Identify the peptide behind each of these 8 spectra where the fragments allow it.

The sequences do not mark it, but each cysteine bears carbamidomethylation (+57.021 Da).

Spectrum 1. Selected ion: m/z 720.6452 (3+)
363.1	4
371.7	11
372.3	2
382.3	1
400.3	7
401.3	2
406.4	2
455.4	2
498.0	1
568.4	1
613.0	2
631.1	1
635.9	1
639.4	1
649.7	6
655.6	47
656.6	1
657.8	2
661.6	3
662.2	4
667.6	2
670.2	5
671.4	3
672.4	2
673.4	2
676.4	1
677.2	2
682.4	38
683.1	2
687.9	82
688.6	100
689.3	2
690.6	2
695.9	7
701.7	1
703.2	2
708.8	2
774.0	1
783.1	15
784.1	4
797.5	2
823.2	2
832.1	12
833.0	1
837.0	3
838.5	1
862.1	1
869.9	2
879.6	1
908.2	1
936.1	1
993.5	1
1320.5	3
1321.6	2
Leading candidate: SRSS(+79.97)PENGQVES(+79.97)PGSIGRR (55%) or S(+79.97)RSSPENGQVES(+79.97)PGSIGRR (30%) or SRS(+79.97)SPENGQVES(+79.97)PGSIGRR (10%)
The doubt is over which residue is modified.
Identified fragments (best match):
371.7,y7^2
832.1,y15^2
406.4,y8-H3PO4^2
613.0,y12-H3PO4^2
783.1,y15-H3PO4^2
400.3,b4-H3PO4
1320.5,b12-H3PO4
687.9,prec-H3PO4^3
401.3,b4-H3PO4 M+1
1321.6,b12-H3PO4 M+1

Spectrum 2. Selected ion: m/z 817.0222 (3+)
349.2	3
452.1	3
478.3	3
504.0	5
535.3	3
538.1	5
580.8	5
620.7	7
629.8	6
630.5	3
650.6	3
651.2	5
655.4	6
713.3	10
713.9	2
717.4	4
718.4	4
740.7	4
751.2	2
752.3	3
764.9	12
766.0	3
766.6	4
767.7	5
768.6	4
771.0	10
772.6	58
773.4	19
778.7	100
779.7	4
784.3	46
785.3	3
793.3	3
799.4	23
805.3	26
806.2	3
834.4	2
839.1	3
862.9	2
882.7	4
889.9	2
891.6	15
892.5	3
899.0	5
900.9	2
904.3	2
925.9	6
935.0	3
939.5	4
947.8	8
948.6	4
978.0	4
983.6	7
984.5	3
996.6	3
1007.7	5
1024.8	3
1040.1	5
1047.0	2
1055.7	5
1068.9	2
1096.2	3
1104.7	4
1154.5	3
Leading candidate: QLELALKLDS(+79.97)PEESS(+79.97)NGESSR (80%) or QLELALKLDS(+79.97)PEES(+79.97)SNGESSR (15%)
The doubt is over which residue is modified.
Identified fragments (best match):
349.2,y3
478.3,y4
535.3,y5
629.8,y11^2
713.3,y12^2
771.0,y13^2
947.8,y16^2
983.6,y17^2
799.4,y7-NH3
805.3,y8-H3PO4
764.9,b13-H2O^2
778.7,y14-H3PO4^2 or b7-H2O
891.6,y15^2 or b8-H2O
784.3,prec-H3PO4^3
806.2,y8-H3PO4 M+1

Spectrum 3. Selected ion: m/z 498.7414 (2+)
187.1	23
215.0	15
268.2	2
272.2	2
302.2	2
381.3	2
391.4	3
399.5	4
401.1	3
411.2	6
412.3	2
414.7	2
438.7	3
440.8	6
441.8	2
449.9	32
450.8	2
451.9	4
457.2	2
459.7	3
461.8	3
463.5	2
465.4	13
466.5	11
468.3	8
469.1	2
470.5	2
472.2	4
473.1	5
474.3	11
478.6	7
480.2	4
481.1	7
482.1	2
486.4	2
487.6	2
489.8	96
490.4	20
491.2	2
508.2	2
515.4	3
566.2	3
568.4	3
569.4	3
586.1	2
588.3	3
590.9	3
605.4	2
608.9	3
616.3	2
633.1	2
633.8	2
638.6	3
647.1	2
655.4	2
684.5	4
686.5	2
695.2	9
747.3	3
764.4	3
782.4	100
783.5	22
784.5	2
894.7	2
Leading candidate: TLSGGLGS(+79.97)PK (99%)
Chemical formula: C39H70N11O17P | Theoretical neutral mass: 995.4689 Da | Mass error: -0.6 ppm | Share of listed intensity explained: 64% | Bonds covered: 4 of 9
Identified fragments:
411.2,y3
468.3,y4
695.2,y7
782.4,y8
215.0,b2
302.2,b3
684.5,y8-H3PO4
764.4,y8-H2O
568.4,b7-H2O
655.4,b8-H3PO4
187.1,a2
449.9,prec-H3PO4^2
489.8,prec-H2O^2
412.3,y3 M+1
469.1,y4 M+1
783.5,y8 M+1

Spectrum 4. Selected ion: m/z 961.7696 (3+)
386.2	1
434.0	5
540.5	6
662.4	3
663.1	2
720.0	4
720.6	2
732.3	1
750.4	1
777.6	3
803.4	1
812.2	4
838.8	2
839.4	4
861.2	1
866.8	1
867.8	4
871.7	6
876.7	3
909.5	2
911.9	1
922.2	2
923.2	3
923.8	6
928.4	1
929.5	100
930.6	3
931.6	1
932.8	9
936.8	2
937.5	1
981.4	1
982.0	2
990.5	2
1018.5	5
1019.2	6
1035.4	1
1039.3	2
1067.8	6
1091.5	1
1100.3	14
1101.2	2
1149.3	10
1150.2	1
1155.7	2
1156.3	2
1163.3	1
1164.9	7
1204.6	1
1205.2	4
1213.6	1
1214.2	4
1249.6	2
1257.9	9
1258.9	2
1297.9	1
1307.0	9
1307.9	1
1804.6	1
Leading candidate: TGIWEYGDIQS(+79.97)DDEDNVPVRKPGRG (99%)
Chemical formula: C120H184N35O46P | Theoretical neutral mass: 2882.2872 Da | Mass error: -0.1 ppm | Share of listed intensity explained: 71% | Bonds covered: 9 of 24
Identified fragments:
434.0,y8^2
540.5,y10^2
662.4,y12^2
720.0,y13^2
777.6,y14^2
1039.3,y18^2
1067.8,y19^2
1149.3,y20^2
1307.0,y22^2
871.7,y22^3
812.2,y15-H3PO4^2
932.8,y17-H3PO4^2
1018.5,y19-H3PO4^2
1100.3,y20-H3PO4^2
1164.9,y21-H3PO4^2
1257.9,y22-H3PO4^2
876.7,y23-H3PO4^3
929.5,prec-H3PO4^3

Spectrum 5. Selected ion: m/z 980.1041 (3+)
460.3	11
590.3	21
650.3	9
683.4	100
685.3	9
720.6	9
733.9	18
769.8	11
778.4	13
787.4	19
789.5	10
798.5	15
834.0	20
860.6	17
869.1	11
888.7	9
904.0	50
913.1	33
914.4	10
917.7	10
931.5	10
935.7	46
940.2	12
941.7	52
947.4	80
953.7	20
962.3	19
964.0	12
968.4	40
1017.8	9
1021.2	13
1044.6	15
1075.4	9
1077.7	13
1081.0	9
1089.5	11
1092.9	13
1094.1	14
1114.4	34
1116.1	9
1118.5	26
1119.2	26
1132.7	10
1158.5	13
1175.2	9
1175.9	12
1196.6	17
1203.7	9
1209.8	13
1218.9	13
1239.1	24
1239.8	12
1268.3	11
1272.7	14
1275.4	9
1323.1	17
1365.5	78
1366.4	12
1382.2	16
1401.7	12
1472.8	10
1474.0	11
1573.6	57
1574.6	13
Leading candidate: QNEISLSDAGVSAEATPGS(+79.97)PDLEGAWEK (90%)
Chemical formula: C121H189N32O51P | Theoretical neutral mass: 2937.2917 Da | Mass error: -0.4 ppm | Share of listed intensity explained: 50% | Bonds covered: 12 of 27
Identified fragments:
590.3,y5
1044.6,y9
1268.3,y11
1365.5,y12
683.4,y12^2
733.9,y13^2
769.8,y14^2
834.0,y15^2
913.1,y17^2
962.3,y18^2
685.3,b6
1114.4,b11
1272.7,b13
1401.7,b14
1472.8,b15
1573.6,b16
787.4,b16^2
1203.7,b24^2
1239.1,b25^2
904.0,y17-H2O^2
778.4,b16-H2O^2
1323.1,b26-H2O^2
1175.2,b23^2 or y23-H2O^2
1366.4,y12 M+1
1474.0,b15 M+1
1574.6,b16 M+1

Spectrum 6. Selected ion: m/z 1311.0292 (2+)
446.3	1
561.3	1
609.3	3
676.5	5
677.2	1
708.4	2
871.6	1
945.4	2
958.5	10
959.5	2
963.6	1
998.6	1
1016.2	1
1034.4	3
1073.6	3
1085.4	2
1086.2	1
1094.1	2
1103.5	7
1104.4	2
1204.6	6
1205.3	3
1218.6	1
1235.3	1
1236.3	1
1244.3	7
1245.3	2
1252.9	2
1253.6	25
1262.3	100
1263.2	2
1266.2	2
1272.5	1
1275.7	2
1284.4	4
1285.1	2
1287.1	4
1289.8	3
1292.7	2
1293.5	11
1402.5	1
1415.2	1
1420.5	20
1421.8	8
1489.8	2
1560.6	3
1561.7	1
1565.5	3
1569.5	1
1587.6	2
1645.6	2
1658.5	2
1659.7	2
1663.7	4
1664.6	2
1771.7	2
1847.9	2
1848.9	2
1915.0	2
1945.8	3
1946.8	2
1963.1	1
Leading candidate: DKSDDDSSLAS(+79.97)PSYDSYVYSSPR (95%)
Chemical formula: C107H158N27O48P | Theoretical neutral mass: 2620.0490 Da | Mass error: -2.0 ppm | Share of listed intensity explained: 70% | Bonds covered: 8 of 22
Identified fragments:
609.3,y5
708.4,y6
958.5,y8
1073.6,y9
1420.5,y12
1587.6,y13
1945.8,y17
1253.6,y22^2
1034.4,b10
1663.7,b15
1560.6,y14-H3PO4
1847.9,y17-H3PO4
1204.6,y22-H3PO4^2
945.4,b9-H2O
1103.5,b11-H3PO4
1565.5,b15-H3PO4
1645.6,b15-H2O
1262.3,prec-H3PO4^2
959.5,y8 M+1
1104.4,b11-H3PO4 M+1
1561.7,y14-H3PO4 M+1
1664.6,b15 M+1
1848.9,y17-H3PO4 M+1
1946.8,y17 M+1

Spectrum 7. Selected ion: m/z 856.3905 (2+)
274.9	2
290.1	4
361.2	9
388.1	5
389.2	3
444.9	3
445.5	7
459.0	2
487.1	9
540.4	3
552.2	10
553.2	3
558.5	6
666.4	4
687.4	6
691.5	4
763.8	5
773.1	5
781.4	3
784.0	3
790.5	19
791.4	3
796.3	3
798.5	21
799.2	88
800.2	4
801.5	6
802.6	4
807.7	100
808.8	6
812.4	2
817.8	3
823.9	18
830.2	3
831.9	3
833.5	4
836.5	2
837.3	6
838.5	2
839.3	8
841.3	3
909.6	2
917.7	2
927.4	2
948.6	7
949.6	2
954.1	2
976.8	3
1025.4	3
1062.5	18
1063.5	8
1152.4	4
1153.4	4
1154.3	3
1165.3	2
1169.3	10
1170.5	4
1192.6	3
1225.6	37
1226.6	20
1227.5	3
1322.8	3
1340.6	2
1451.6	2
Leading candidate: S(+79.97)YGVYNFNELGLQK (99%)
Chemical formula: C75H111N18O26P | Theoretical neutral mass: 1710.7655 Da | Mass error: +0.6 ppm | Share of listed intensity explained: 47% | Bonds covered: 8 of 13
Identified fragments:
558.5,y5
687.4,y6
801.5,y7
948.6,y8
1062.5,y9
1225.6,y10
691.5,y12^2
773.1,y13^2
487.1,b4
1025.4,b8
540.4,y5-H2O
290.1,b3-H3PO4
389.2,b4-H3PO4
552.2,b5-H3PO4
666.4,b6-H3PO4
927.4,b8-H3PO4
1169.3,b10-H3PO4
807.7,prec-H3PO4^2
553.2,b5-H3PO4 M+1
802.6,y7 M+1
949.6,y8 M+1
1063.5,y9 M+1
1170.5,b10-H3PO4 M+1

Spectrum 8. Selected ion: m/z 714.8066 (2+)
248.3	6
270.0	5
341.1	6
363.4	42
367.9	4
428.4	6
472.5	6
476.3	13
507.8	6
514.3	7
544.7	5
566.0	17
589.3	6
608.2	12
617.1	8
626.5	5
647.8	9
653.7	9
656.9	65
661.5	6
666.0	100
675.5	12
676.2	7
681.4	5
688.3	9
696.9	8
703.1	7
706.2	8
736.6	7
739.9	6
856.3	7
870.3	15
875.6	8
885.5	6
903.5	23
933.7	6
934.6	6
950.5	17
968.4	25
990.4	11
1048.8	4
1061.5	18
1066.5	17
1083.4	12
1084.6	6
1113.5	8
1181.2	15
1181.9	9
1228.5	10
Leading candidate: SLS(+79.97)ASS(+79.97)FLIDTK (80%) or S(+79.97)LSASS(+79.97)FLIDTK (15%)
The doubt is over which residue is modified.
Identified fragments (best match):
248.3,y2
363.4,y3
476.3,y4
589.3,y5
736.6,y6
903.5,y7
990.4,y8
1061.5,y9
1228.5,y10
1066.5,b9
885.5,y7-H2O
566.0,y10-H3PO4^2
270.0,b3-H3PO4
341.1,b4-H3PO4
428.4,b5-H3PO4
968.4,b9-H3PO4
1083.4,b10-H3PO4
666.0,prec-H3PO4^2

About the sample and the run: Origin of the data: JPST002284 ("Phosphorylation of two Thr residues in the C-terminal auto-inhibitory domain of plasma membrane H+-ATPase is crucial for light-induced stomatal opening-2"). Organism of origin: Arabidopsis thaliana. The protease used was trypsin. Source instrument: LTQ Orbitrap. MS2 resolution: low (0.5 m/z tolerance).